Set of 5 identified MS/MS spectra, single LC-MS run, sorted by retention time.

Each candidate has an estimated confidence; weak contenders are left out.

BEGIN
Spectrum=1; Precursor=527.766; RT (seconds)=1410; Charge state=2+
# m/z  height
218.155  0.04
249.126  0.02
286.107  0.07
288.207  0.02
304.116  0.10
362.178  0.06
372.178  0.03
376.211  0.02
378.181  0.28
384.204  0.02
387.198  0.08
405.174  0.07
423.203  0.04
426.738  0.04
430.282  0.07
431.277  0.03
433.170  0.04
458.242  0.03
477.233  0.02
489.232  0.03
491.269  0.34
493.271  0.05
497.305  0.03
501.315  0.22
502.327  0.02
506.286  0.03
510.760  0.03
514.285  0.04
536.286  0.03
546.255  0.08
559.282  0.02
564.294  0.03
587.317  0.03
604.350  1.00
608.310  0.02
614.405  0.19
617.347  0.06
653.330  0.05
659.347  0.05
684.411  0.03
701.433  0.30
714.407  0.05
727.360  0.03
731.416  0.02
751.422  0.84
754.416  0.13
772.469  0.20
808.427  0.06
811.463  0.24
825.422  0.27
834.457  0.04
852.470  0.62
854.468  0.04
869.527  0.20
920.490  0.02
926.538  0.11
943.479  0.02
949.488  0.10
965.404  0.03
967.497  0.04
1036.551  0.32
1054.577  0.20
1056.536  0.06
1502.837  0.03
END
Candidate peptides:
* SDTFLIC(cam)AK (0.99)
Theoretical neutral mass: 1053.5165 Da; Precursor neutral mass: 1053.517 Da
Ions assigned: {"y(3)": 378.181, "y(4)": 491.269, "y(5)": 604.350, "y(6)": 751.422, "y(6)²⁺": 376.211, "y(7)": 852.470, "y(7)²⁺": 426.738, "y(8)": 967.497, "b(3)": 304.116, "y(7)-H2O": 834.457, "y(8)-H2O": 949.488, "b(3)-H2O": 286.107, "b(4)-H2O": 433.170, "b(5)-H2O": 546.255, "b(6)-H2O": 659.347, "int TF": 249.126, "int LIC(cam)A": 458.242}

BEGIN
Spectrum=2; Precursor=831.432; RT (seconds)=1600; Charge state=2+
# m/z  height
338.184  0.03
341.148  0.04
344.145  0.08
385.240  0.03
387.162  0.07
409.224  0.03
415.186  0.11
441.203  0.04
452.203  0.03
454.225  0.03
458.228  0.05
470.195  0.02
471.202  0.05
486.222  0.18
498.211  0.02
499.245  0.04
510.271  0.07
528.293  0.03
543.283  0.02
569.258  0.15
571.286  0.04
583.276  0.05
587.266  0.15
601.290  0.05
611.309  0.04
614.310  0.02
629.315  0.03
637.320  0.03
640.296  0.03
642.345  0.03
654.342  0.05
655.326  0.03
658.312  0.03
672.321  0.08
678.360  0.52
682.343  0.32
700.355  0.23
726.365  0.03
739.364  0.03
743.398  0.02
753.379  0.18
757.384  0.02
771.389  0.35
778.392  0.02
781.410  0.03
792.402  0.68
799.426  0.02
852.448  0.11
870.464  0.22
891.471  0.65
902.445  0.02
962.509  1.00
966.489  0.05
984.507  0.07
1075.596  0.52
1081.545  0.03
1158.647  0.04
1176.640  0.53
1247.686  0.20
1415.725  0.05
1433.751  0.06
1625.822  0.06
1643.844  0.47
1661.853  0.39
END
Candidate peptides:
* VEDAATLAVNPATAYR (0.99)
Theoretical neutral mass: 1660.8420 Da; Precursor neutral mass: 1660.849 Da
Ions assigned: {"y(2)": 338.184, "y(3)": 409.224, "y(4)": 510.271, "y(6)": 678.360, "y(7)": 792.402, "y(8)": 891.471, "y(9)": 962.509, "y(10)": 1075.596, "y(11)": 1176.640, "y(12)": 1247.686, "y(14)": 1433.751, "b(3)": 344.145, "b(4)": 415.186, "b(5)": 486.222, "b(6)": 587.266, "b(7)": 700.355, "b(8)": 771.389, "b(9)": 870.464, "b(10)": 984.507, "b(11)": 1081.545, "y(11)-H2O": 1158.647, "y(14)-H2O": 1415.725, "b(6)-H2O": 569.258, "b(7)-H2O": 682.343, "b(8)-H2O": 753.379, "b(9)-H2O": 852.448, "b(10)-H2O": 966.489, "a(5)": 458.228, "a(8)": 743.398, "precursor": 1661.853}

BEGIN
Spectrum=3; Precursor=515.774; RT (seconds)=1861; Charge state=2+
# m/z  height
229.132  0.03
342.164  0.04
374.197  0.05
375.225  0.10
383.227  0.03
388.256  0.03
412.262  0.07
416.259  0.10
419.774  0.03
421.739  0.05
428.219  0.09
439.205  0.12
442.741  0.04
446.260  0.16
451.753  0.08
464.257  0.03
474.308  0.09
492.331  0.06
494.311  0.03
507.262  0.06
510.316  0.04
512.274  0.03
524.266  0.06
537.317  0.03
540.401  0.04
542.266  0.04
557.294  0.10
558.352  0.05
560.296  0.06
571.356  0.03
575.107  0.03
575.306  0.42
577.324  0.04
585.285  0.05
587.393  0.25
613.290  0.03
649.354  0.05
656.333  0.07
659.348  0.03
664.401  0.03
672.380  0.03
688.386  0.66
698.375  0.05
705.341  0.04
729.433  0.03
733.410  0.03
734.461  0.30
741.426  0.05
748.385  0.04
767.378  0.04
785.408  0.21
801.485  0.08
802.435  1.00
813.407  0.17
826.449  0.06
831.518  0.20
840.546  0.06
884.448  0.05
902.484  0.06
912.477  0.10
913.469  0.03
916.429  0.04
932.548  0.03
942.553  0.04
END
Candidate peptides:
* (ac)-SVNLEALDK (0.99)
Theoretical neutral mass: 1029.5342 Da; Precursor neutral mass: 1029.533 Da
Ions assigned: {"y(3)": 375.225, "y(4)": 446.260, "y(5)": 575.306, "y(6)": 688.386, "y(7)": 802.435, "b(5)": 585.285, "b(6)": 656.333, "b(8)": 884.448, "y(5)-H2O": 557.294, "y(7)-NH3": 785.408, "y(8)-NH3²⁺": 442.741, "precursor-NH3²⁺": 507.262, "int NLEA": 428.219}

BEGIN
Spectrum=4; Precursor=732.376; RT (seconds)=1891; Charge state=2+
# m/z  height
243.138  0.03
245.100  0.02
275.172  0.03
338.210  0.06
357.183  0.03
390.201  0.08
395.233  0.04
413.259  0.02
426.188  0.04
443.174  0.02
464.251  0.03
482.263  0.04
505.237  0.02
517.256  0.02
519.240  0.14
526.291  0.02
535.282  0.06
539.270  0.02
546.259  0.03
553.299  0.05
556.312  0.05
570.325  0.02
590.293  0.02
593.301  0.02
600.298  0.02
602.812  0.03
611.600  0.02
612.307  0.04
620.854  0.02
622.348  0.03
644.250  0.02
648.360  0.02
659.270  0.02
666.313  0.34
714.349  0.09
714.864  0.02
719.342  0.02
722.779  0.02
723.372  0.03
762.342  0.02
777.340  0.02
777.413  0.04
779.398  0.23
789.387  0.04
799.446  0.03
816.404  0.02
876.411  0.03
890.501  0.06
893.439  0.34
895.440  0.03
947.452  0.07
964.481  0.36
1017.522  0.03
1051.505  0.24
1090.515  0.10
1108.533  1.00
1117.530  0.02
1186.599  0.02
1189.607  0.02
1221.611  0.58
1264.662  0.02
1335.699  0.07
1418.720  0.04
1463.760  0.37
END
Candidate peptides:
* ELLGSANLFEDGAK (0.99)
Theoretical neutral mass: 1462.7304 Da; Precursor neutral mass: 1462.737 Da
Ions assigned: {"y(3)": 275.172, "y(4)": 390.201, "y(5)": 519.240, "y(6)": 666.313, "y(7)": 779.398, "y(8)": 893.439, "y(9)": 964.481, "y(10)": 1051.505, "y(11)": 1108.533, "y(12)": 1221.611, "b(2)": 243.138, "y(8)-NH3": 876.411, "y(9)-NH3": 947.452, "y(10)-H2O²⁺": 517.256, "y(11)-H2O": 1090.515, "y(11)-NH3²⁺": 546.259, "b(3)-H2O": 338.210, "b(4)-H2O": 395.233, "b(5)-H2O": 482.263, "b(6)-H2O": 553.299, "precursor-H2O²⁺": 723.372}

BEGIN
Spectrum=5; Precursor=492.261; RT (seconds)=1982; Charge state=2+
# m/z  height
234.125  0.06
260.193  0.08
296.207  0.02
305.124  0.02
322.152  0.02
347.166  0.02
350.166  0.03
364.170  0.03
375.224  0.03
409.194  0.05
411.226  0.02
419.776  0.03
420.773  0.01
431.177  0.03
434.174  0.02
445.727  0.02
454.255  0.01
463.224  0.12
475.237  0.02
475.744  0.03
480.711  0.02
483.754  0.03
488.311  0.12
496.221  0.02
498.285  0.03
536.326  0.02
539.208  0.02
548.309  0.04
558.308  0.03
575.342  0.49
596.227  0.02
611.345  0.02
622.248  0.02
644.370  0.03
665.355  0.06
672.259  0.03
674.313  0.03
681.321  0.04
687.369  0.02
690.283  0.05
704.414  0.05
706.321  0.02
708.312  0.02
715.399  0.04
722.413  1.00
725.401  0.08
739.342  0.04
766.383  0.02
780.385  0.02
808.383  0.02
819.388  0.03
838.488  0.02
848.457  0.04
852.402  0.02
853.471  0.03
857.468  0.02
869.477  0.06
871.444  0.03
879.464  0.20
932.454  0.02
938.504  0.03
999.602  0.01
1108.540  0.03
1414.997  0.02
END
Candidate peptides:
* NFFSLDIK (0.90)
Theoretical neutral mass: 982.5124 Da; Precursor neutral mass: 982.507 Da
Ions assigned: {"y(2)": 260.193, "y(3)": 375.224, "y(4)": 488.311, "y(5)": 575.342, "y(6)": 722.413, "y(7)": 869.477, "b(3)": 409.194, "b(4)": 496.221, "y(5)-NH3": 558.308, "b(6)-H2O": 706.321, "a(2)": 234.125, "precursor-NH3²⁺": 483.754, "int FSLD": 463.224}

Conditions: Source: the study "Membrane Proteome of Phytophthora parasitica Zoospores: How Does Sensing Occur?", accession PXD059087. Sample: Phytophthora nicotianae. Experimental condition: material: zoospore flagella membrane fraction; time: zoospore stage; medium: V8 liquid medium, then 2% water agar for 7 days, zoospores released in water; extract: membrane-enriched (Mem-PER), SDS-PAGE gel band in-gel tryptic digest. Digested with trypsin. MS instrument: timsTOF Pro.